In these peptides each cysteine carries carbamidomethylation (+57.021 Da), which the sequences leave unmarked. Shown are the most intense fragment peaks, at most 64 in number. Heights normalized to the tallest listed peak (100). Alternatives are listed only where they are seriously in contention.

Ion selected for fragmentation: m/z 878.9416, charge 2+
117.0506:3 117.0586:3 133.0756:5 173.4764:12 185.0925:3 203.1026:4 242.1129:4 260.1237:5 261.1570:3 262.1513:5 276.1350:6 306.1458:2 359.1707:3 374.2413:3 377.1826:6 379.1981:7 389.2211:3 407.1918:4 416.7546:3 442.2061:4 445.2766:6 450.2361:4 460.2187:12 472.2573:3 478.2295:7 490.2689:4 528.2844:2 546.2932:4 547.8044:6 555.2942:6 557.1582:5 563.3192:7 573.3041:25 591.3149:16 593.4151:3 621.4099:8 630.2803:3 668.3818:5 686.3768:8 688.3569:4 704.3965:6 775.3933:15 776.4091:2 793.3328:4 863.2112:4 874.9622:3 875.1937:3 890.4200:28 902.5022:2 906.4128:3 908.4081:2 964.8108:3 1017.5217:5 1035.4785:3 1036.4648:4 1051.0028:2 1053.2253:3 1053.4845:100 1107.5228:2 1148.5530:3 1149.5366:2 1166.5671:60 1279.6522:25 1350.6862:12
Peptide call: TTGFALIYDSNEALNK 0.99
PTMs: none; Mass error: +0.4 ppm; Intensity explained: 74%; Cleavages seen: 12 of 15; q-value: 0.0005; Source protein: 40S ribosomal protein S24 (rps24b, B6JVQ3); Protein's organism: Schizosaccharomyces japonicus; Neutral mass: 1755.869 Da; Residues the ladder does not order: N11-E12, N15-K16
Fragment assignments: {"b2-H2O": 185.0925, "b2": 203.1026, "b3-H2O": 242.1129, "b3": 260.1237, "y2": 261.1570, "GFA internal": 276.1350, "TGF internal": 306.1458, "y3": 374.2413, "TGFA internal": 377.1826, "a4": 379.1981, "GFAL internal": 389.2211, "b4": 407.1918, "y4": 445.2766, "a5": 450.2361, "b5-H2O": 460.2187, "b5": 478.2295, "a6": 563.3192, "b6-H2O": 573.3041, "b6": 591.3149, "y6": 688.3569, "b7": 704.3965, "y7": 775.3933, "y8": 890.4200, "y9-H2O": 1035.4785, "y9-NH3": 1036.4648, "y9": 1053.4845, "y10-H2O": 1148.5530, "y10-NH3": 1149.5366, "y10": 1166.5671, "y11": 1279.6522, "y12": 1350.6862}

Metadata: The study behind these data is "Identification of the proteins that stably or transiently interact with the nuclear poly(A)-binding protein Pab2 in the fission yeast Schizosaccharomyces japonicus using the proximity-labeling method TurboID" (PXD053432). Species of origin: Schizosaccharomyces japonicus. The proteins were cleaved with trypsin. The mass spectrometer used was Orbitrap Fusion, with HCD as the fragmentation method.